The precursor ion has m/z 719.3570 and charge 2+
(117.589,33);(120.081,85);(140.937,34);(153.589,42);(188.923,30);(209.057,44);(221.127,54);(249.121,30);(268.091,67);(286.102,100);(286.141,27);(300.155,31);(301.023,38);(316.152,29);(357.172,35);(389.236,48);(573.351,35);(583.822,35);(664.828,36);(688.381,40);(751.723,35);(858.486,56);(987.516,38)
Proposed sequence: DSTFEAVDALLEK - 0.90
Mods: none | Theoretical neutral mass: 1436.7035 Da | Explained intensity: 51% | Bond coverage: 4 of 12 | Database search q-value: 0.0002 | Protein match: Molybdenum cofactor biosynthesis protein B (moaB, A0A0K2GB33) | Location: 91-103 | Measured neutral mass: 1436.699 Da | Stretches of unproven order: D1-E5, A6-V7, A9-L10, L11-K13
Peak assignments: 286.102 b3-H2O | 120.081 F immonium | 858.486 y8 | 221.127 internal TF-CO | 389.236 y3 | 688.381 y6 | 573.351 y5 | 357.172 internal AVDA | 300.155 internal EAV | 249.121 internal TF

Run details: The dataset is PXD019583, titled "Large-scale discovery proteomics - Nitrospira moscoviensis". The sample is from Nitrospira moscoviensis. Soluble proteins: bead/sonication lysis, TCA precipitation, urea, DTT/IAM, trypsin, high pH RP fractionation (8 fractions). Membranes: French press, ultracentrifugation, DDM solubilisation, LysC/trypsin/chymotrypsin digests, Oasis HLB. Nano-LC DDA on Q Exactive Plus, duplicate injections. Recorded for this sample: run type: fraction series; strain: M-1; genome: NZ_CP011801.1; material: cells; medium: NOB mineral salts medium with nitrite; setting: membrane bioreactor, steady state; extract: soluble protein fraction, high pH reversed-phase fractionated; fraction: high pH fraction 2. The proteins had been digested by trypsin.